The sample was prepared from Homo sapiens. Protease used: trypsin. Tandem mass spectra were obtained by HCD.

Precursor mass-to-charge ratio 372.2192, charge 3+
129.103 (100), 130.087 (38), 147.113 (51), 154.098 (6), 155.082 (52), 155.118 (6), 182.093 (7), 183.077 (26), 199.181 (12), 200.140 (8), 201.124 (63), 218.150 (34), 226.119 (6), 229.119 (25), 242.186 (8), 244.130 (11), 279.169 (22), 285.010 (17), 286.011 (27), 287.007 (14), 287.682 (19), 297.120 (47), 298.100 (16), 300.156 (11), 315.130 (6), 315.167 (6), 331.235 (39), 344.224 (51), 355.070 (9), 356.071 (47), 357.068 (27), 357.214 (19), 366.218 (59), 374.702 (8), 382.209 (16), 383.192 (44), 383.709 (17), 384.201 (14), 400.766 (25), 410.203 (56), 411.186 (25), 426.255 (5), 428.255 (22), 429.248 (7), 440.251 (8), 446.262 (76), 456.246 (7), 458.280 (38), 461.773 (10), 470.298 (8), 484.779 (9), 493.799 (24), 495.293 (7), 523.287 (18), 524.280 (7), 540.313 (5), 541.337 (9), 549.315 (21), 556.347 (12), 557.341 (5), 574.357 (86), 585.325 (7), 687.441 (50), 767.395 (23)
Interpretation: QADIIKDLAK
Match probability: 99%
Mass error: -3.2 ppm
Share of listed intensity explained: 75%
Cleavages seen: 9 of 9
Residues the ladder does not order: none
Peak annotations:
y1-H2O+ 129.10
y1-NH3+ 130.09
y1+ 147.11
b2-H2O+ 182.09
b2-NH3+ 183.08
y2-H2O+ 200.14
y2-NH3+ 201.12
y2+ 218.15
internal-DI 229.12
internal-IK 242.19
internal-KD 244.13
y5-NH3++ 279.17
y5++ 287.68
b3-H2O+ 297.12
b3-NH3+ 298.10
internal-ADI 300.16
b3+ 315.13
y3+ 331.24
y6++ 344.22
internal-IKD 357.21
prec-H2O+++ 366.22
b7-H2O++ 383.71
b7-NH3++ 384.20
y7++ 400.77
b4-H2O+ 410.20
b4-NH3+ 411.19
y4-H2O+ 428.26
b8-H2O++ 440.25
y4+ 446.26
y8++ 458.28
internal-DIIK 470.30
b9++ 484.78
y9++ 493.80
b5-H2O+ 523.29
y5-H2O+ 556.35
y5+ 574.36
y6+ 687.44
b7-NH3+ 767.40